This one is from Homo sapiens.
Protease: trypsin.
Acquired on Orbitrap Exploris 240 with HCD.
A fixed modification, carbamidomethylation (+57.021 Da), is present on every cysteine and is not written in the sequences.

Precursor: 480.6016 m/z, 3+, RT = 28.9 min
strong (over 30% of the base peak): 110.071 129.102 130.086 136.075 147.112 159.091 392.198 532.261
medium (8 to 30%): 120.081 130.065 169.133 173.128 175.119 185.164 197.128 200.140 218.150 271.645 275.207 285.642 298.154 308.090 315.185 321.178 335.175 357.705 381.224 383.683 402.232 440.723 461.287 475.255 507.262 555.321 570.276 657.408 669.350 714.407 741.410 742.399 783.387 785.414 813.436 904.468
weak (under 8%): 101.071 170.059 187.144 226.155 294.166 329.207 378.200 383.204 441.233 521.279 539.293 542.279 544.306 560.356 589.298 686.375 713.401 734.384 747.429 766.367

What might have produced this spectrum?
HRFEVNPVWKK
How sure: 99%

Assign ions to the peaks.
147.112 (y1 +K); 275.207 (y2 +K); 461.287 (y3 +W); 560.356 (y4 +V); 657.408 (y5 +P); 329.207 (y5++); 294.166 (b2 +HR); 441.233 (b3 +F); 570.276 (b4 +E); 285.642 (b4++); 669.350 (b5 +V); 335.175 (b5++); 783.387 (b6 +N); 392.198 (b6++); 440.723 (b7++ +P); 129.102 (y1-H2O); 130.086 (y1-NH3); 766.367 (b6-NH3); 383.683 (b6-NH3++); 542.279 (a4); 169.133 (int(PV-CO)); 197.128 (int(PV)); 383.204 (int(PVW)); 110.071 (imm. H); 120.081 (imm. F); 159.091 (imm. W)

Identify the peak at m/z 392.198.
That's b6++ at m/z 392.198, in other words the first 6 residues (HRFEVN), charge 2+.